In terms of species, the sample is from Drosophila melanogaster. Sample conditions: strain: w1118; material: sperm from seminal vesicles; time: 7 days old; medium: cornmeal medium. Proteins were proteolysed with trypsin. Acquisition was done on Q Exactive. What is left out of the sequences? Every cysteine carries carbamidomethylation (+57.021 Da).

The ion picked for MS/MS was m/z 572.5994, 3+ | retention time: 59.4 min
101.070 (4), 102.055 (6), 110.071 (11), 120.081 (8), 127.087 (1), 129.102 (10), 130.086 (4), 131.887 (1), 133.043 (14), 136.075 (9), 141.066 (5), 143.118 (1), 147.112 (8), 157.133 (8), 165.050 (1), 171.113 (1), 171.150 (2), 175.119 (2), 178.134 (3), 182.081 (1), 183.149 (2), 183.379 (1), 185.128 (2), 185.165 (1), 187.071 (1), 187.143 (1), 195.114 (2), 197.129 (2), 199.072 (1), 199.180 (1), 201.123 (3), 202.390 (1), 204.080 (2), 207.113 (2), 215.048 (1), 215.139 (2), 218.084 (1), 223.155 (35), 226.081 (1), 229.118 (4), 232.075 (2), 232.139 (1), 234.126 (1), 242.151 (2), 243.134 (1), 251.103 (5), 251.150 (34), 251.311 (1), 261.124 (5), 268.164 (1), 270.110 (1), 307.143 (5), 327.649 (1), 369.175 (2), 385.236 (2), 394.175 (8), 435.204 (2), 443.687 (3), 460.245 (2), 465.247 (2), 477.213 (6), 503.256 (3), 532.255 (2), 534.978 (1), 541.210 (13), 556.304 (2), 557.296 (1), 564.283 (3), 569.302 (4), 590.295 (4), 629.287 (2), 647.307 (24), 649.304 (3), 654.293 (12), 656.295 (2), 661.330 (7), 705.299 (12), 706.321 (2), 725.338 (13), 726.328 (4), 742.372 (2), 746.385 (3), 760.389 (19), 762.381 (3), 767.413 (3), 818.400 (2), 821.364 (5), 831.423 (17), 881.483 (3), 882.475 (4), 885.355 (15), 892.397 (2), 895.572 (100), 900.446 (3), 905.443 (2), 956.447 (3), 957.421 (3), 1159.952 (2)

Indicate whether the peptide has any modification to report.
Yes, this peptide has oxidation on M2 and oxidation on M11.

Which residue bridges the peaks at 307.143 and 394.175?
gap=87.032; residue=serine (S); residue mass=87.032

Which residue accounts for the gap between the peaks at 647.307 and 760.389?
The residue matching the gap of 113.082 is leucine or isoleucine (L/I), residue mass 113.084.

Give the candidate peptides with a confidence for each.
KM(+15.99)IEEIACAIM(+15.99)SCK (0.99)

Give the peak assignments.
647.307: b5, 760.389: b6, 831.423: b7, 885.355: y7, 133.043: C(cam) immonium, 541.210: y4, 654.293: y5, 129.102: y1-H2O, 394.175: y3, 147.112: y1, 661.330: y6-CH4SO, 477.213: y4-CH4SO, 102.055: E immonium, 821.364: y7-CH4SO, 307.143: y2, 590.295: y5-CH4SO, 130.086: y1-NH3, 892.397: y8-CH4SO, 742.372: b6-H2O, 195.114: b3^2+, 327.649: y5^2+

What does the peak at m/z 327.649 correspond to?
The signal at m/z 327.649 is annotated y5^2+: the last 5 residues (IMSCK), charge 2+.